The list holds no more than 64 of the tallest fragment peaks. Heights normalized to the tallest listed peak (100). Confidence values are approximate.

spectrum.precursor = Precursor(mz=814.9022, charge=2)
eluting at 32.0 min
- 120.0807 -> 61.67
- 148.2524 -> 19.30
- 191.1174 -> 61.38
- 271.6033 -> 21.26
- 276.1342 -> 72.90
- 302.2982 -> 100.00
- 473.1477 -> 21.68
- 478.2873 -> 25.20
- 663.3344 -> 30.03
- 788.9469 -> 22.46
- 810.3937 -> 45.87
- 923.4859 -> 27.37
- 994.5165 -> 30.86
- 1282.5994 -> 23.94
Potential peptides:
1. AFGASSNALFTNAETK, probability 0.90
PTMs: none; Chemical formula: C71H109N19O25; Theoretical neutral mass: 1627.7842 Da; Mass error: +3.5 ppm; Matched intensity: 59%; Bonds covered: 5 of 15; Residues whose order the peaks leave open: A1-G3, A4-N7, T11-K16
Assigned peaks: 663.3344 = y6, 810.3937 = y7 +F, 923.4859 = y8 +L, 994.5165 = y9 +A, 276.1342 = b3 +AFG, 191.1174 = a2, 120.0807 = immonium F

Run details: The study covers Hordeum vulgare and Rhizopus arrhizus. The sample: treatment: solid-state fermentation with Rhizopus oryzae; material: brewer's spent grain. Proteins were proteolysed with trypsin. Measured on Q Exactive HF (HCD).